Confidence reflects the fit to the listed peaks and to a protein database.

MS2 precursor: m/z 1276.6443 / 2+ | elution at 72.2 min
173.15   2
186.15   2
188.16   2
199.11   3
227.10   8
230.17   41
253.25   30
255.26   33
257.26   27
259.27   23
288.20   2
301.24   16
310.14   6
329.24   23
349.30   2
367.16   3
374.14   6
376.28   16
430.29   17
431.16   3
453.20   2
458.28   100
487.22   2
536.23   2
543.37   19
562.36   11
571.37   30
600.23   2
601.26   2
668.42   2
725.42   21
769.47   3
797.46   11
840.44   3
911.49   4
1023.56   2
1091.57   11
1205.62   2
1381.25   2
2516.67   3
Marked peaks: 376.28 -> y_1 | 562.36 -> y_2 | 725.42 -> y_3 | 840.44 -> y_4 | 911.49 -> y_5 | 329.24 -> b_1 | 458.28 -> b_2 | 571.37 -> b_3 | 668.42 -> b_4 | 797.46 -> b_5 | 1023.56 -> b_7 | 1091.57 -> y_7-CH4SO | 1205.62 -> y_8-CH4SO | 301.24 -> a_1 | 430.29 -> a_2 | 543.37 -> a_3 | 769.47 -> a_5 | 199.11 -> int PE-CO | 227.10 -> int PE | 374.14 -> int PEM(ox) | 431.16 -> int PM(ox)AD | 453.20 -> int PEPE | 487.22 -> int PEM(ox)I | 600.23 -> int PEPEM(ox) | 601.26 -> int PEM(ox)IN | 230.17 -> cleaved tag
Rank 1: (tmt)-VEIPEPEM(ox)INPM(ox)ADYWK(tmt)
How sure: very strong, 99%
Not ruled out: nothing close
PTMs: a TMT 6/10/11-plex tag on the N-terminus, oxidation on M8, oxidation on M12 and a TMT 6/10/11-plex tag on K17
Chemical formula: C110[13C]8H180N22[15N]2O34S2
Error: -0.1 ppm
Matched intensity: 72%
Bond coverage: 11 of 16
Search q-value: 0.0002
Species: Pisum sativum
Observed mass: 2551.274 Da
Order taken from the database: P6-E7, M8-M12

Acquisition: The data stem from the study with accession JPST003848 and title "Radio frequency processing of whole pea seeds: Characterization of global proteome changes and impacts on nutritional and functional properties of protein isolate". organism=Lathyrus oleraceus subsp. oleraceus. Sample conditions: material: seed protein isolate. Proteins were subjected to digestion with trypsin. The data come from Q Exactive.